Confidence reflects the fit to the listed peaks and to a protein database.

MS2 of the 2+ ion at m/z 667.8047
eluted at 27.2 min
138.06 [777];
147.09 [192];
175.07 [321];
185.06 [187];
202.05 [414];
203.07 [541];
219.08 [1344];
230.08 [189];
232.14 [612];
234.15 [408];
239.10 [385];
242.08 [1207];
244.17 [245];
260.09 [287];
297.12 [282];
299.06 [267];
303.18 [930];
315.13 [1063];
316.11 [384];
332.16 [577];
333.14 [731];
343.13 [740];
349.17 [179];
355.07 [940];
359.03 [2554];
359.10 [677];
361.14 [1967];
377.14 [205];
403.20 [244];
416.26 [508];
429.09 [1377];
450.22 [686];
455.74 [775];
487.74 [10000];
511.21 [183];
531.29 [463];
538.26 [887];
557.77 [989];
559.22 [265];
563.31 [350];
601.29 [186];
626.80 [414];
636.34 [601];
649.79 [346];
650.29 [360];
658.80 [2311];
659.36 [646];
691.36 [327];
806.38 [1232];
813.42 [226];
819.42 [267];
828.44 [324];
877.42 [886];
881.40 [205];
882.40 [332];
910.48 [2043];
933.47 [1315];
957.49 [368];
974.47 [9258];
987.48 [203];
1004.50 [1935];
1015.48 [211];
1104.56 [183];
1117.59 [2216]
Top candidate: DSGTPAM[Oxidation]QDIAGR
Conf.: 0.99
Molecular formula: C52H87N17O22S
Monoisotopic mass: 1333.5932 Da
Precursor error: +1.2 ppm
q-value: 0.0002
Protein match: K(+)-insensitive pyrophosphate-energized proton pump (hppA, A0A916KMB5)
Protein positions: 29-41
Species: Dehalococcoides mccartyi
Labelled peaks: a2 = 175.07, b2-H2O = 185.06, b2 = 203.07, y2 = 232.14, b3-H2O = 242.08, b3 = 260.09, y3 = 303.18, a4 = 333.14, b4-H2O = 343.13, b4 = 361.14, y4 = 416.26, y9-CH4SO²⁺ = 455.74, y9²⁺ = 487.74, b6-H2O = 511.21, y5 = 531.29, y10²⁺ = 538.26, y11-H2O²⁺ = 557.77, int PAM[Oxidation]QD = 559.22, y12-H2O²⁺ = 601.29, p-H2O²⁺ = 658.80, y7 = 806.38, y8-CH4SO = 813.42, y8 = 877.42, y9-CH4SO = 910.48, y9 = 974.47
Likely also present: AM[Oxidation]IANQQITDSK (2+), giving b2 = 219.08, y2 = 234.15, b3 = 332.16, y3 = 349.17, b4 = 403.20, y4 = 450.22, y5 = 563.31, y6 = 691.36, y7 = 819.42, y8 = 933.47, y9 = 1004.50, y10 = 1117.59

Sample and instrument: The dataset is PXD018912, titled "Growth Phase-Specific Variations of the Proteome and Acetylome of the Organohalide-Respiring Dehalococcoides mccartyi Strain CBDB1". Source organism: Dehalococcoides mccartyi CBDB1. Experimental condition: strain: CBDB1; material: cells; medium: carbonate-buffered synthetic medium with acetate, hydrogen and 1,2,3-trichlorobenzene. Proteolysis was carried out with trypsin.